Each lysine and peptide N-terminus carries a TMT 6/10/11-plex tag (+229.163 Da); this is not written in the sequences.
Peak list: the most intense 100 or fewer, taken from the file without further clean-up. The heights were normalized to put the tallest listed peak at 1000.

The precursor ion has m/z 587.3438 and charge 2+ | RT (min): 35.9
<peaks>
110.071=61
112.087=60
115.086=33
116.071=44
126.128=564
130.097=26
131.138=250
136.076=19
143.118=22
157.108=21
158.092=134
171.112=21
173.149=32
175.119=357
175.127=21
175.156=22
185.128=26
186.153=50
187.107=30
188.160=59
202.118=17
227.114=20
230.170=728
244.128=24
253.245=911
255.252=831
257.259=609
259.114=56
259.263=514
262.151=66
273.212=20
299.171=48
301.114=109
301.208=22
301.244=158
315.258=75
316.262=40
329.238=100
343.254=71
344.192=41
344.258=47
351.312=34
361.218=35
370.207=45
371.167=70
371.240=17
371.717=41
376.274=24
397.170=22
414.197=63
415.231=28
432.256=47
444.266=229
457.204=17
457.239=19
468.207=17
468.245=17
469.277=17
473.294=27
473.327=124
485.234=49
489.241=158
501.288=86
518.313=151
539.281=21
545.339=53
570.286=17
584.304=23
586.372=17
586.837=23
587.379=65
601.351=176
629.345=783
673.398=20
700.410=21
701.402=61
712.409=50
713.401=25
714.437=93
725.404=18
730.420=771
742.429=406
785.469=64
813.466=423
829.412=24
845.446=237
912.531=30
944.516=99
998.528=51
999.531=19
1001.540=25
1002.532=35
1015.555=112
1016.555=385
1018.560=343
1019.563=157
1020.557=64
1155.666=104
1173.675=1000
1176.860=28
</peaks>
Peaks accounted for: imm(R-NH3) = 112.087; reporter = 126.128; reporter = 131.138; y1-H2O = 157.108; y1-NH3 = 158.092; y1 = 175.119; whole tag = 230.170; y2 = 262.151; internal GQL = 299.171; internal DGQ = 301.114; a1 = 301.244; b1 = 329.238; y3-NH3 = 344.192; y3 = 361.218; internal GQLA = 370.207; internal DGQL = 414.197; y4-NH3 = 415.231; y4 = 432.256; b2 = 444.266; a3 = 473.294; b3 = 501.288; y5 = 545.339; a4 = 601.351; b4 = 629.345; y6 = 673.398; y7-H2O = 712.409; a5 = 714.437; b5-NH3 = 725.404; y7 = 730.420; b5 = 742.429; a6 = 785.469; b6 = 813.466; y8 = 845.446; b7 = 912.531; prec = 1173.675
Possible identities:
* VDGQLAVSR, almost certain
Modified residues: only the fixed ones
Elemental formula: C47[13C]4H89N14[15N]O16
Calculated mass: 1172.6716 Da
Precursor error: +1.2 ppm
Bonds covered: 8 of 8
Organism: Pisum sativum
Residues whose order the peaks leave open: none

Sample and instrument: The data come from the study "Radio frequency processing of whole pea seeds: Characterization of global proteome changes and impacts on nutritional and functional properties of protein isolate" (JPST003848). The specimen is from Lathyrus oleraceus subsp. oleraceus. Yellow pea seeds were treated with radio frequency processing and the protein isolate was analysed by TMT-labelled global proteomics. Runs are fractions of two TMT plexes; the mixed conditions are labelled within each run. Experimental condition: material: seed protein isolate. Digestion protease: trypsin. Instrument | Q Exactive.